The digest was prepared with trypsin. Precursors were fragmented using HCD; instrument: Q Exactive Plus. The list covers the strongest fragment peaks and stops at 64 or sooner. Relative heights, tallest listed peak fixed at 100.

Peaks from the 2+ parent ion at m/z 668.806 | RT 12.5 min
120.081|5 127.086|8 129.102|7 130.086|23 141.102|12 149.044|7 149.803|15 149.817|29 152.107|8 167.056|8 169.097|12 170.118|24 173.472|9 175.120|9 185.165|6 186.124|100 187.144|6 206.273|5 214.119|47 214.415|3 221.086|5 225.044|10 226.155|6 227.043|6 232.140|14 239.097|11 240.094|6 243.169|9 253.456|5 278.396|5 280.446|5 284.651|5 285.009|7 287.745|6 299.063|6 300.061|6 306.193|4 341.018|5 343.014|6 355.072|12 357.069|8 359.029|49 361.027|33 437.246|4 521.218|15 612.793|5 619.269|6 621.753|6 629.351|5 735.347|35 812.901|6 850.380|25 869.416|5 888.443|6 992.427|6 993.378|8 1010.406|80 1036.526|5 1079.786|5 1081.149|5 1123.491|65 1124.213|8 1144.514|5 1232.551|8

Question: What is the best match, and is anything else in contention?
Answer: NVIC[+57.0215]DK[+86.0368]C[+57.0215]EGR - 90%

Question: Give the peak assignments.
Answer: 175.12 -> y1 | 186.12 -> a2 | 214.12 -> b2 | 232.14 -> y2 | 521.22 -> y4 | 735.35 -> y5 | 850.38 -> y6 | 993.38 -> y7-NH3 | 1010.41 -> y7 | 1123.49 -> y8

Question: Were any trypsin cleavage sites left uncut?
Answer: None.

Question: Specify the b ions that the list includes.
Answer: b2.